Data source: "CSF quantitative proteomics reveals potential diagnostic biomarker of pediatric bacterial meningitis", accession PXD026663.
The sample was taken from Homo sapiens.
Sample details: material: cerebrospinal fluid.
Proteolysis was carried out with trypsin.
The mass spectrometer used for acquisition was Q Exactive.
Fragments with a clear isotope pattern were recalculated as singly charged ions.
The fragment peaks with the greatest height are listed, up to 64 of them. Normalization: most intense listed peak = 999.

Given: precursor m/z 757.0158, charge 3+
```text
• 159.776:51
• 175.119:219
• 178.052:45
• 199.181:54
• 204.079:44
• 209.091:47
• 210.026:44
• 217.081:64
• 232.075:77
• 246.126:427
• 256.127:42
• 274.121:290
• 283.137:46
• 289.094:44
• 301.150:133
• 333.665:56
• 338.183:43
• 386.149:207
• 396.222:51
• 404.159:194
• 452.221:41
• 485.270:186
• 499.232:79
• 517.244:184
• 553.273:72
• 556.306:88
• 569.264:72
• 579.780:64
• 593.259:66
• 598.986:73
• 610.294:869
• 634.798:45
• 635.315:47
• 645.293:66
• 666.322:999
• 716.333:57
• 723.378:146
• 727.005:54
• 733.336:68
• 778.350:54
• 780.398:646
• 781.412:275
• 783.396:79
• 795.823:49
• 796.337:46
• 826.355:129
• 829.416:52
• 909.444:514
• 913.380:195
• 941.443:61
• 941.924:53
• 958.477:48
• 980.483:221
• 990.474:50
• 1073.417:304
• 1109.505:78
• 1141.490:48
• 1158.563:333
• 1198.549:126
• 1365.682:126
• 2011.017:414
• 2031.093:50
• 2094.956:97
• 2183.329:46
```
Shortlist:
1. [Carbamidomethyl]-DKLAAC[Carbamidomethyl]LEGNC[Carbamidomethyl]AEGLGTNYR	40%
2. DK[Carbamidomethyl]LAAC[Carbamidomethyl]LEGNC[Carbamidomethyl]AEGLGTNYR	25%
3. D[Carbamidomethyl]KLAAC[Carbamidomethyl]LEGNC[Carbamidomethyl]AEGLGTNYR	10%
Peaks accounted for, taking the likeliest candidate: y1 = 175.119, b2-H2O = 283.137, b2 = 301.150, y2 = 338.183, b3-H2O = 396.222, y3 = 452.221, b4 = 485.270, y4 = 553.273, b5 = 556.306, y5-NH3 = 593.259, y5 = 610.294, b11(2+) = 645.293, b6 = 716.333, y6 = 723.378, y7 = 780.398, b7 = 829.416, y8 = 909.444, b8-NH3 = 941.443, b8 = 958.477, y9 = 980.483